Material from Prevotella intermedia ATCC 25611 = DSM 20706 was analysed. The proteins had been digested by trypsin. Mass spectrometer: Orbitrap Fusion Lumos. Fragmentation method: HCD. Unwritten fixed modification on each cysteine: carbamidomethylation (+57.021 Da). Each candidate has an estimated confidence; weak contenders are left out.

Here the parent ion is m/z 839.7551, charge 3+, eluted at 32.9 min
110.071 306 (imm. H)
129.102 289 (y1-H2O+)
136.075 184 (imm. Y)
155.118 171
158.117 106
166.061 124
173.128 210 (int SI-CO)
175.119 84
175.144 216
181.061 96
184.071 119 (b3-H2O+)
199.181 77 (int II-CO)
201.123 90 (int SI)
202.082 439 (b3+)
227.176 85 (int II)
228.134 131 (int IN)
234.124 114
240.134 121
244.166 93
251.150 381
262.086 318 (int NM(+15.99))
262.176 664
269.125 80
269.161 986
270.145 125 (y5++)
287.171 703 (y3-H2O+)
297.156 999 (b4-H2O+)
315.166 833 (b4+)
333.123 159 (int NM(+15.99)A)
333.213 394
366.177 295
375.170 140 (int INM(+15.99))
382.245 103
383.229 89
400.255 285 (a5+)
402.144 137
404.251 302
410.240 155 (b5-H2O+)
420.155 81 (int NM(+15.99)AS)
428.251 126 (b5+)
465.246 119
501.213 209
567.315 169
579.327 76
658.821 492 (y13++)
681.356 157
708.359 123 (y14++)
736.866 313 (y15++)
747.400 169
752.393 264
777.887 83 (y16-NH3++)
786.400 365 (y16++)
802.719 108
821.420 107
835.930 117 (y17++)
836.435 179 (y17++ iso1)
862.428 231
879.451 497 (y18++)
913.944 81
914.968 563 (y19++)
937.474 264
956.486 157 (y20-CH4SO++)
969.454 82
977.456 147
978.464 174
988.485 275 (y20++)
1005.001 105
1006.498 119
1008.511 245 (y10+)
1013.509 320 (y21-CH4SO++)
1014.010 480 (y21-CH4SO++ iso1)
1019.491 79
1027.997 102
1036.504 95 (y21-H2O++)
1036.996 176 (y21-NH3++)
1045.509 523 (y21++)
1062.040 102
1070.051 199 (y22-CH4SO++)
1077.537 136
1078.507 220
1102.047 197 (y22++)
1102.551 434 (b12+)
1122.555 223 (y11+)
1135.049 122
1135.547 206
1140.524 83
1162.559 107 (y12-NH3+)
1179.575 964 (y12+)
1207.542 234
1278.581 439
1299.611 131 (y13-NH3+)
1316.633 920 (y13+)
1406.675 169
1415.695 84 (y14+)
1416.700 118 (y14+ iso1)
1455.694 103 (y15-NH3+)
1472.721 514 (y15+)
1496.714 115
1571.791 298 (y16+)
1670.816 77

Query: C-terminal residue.
That is lysine (K).

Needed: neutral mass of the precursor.
The value is 2516.243 Da, the product of (m/z − 1.00728) and 3.

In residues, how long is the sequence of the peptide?
It contains 26 residues.

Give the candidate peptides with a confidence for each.
GGSIINM(+15.99)ASVVGVHGNVGQANYAASK - near certain

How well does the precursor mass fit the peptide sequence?
Since the calculated m/z is 839.7553, the error works out to -0.3 ppm.

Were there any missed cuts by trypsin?
No, none.

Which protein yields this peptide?
3-oxoacyl-[acyl-carrier-protein] reductase (fabG, A0A3R8G765), residues 135 to 160.